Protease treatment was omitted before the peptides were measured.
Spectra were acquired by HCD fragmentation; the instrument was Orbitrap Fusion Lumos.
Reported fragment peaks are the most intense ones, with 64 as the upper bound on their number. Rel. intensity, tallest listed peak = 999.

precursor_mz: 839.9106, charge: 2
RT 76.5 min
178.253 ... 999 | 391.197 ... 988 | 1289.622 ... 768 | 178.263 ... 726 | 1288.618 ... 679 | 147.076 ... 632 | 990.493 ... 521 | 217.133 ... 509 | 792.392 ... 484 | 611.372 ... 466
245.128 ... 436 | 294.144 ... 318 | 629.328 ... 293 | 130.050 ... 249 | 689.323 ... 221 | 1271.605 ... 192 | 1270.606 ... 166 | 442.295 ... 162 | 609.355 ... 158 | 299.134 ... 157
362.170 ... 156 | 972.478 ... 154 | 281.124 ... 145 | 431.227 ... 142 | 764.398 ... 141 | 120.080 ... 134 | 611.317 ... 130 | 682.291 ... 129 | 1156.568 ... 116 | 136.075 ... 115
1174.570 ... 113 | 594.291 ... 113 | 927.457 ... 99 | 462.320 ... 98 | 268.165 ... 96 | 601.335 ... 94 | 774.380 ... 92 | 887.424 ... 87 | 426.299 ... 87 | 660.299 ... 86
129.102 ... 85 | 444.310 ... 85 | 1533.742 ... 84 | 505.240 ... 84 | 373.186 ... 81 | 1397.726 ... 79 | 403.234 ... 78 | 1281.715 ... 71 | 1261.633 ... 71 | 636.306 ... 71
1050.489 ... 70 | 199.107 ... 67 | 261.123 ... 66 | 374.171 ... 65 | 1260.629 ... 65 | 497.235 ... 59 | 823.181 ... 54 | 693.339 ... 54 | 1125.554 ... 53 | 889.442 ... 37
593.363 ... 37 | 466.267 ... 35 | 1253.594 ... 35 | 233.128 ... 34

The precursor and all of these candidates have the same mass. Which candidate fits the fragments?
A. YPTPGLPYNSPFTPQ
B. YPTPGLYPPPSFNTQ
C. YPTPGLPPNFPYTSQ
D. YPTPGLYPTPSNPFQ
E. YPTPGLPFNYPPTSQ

Answer D: YPTPGLYPTPSNPFQ.

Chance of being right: 0.99
What each peak is: 120.080 is F immonium, 130.050 is y1-NH3, 136.075 is Y immonium, 147.076 is y1, 199.107 is int PT, 217.133 is int PF-CO, 233.128 is a2, 245.128 is int PF, 261.123 is b2, 268.165 is int PGL, 281.124 is int PSN-H2O, 294.144 is y2, 299.134 is int PSN, 362.170 is b3, 373.186 is y3-H2O, 374.171 is y3-NH3, 391.197 is y3, 431.227 is int PGLY, 466.267 is int PTPGL, 497.235 is int PTPSN, 505.240 is y4, 594.291 is int PTPSNP, 601.335 is a6, 611.317 is b6-H2O, 629.328 is b6, 689.323 is y6, 764.398 is a7, 774.380 is b7-H2O, 792.392 is b7, 887.424 is y8, 889.442 is b8, 972.478 is b9-H2O, 990.493 is b9, 1050.489 is y9, 1156.568 is b11-H2O, 1174.570 is b11, 1260.629 is a12, 1261.633 is a12 M+1, 1270.606 is b12-H2O, 1271.605 is b12-H2O M+1, 1288.618 is b12, 1289.622 is b12 M+1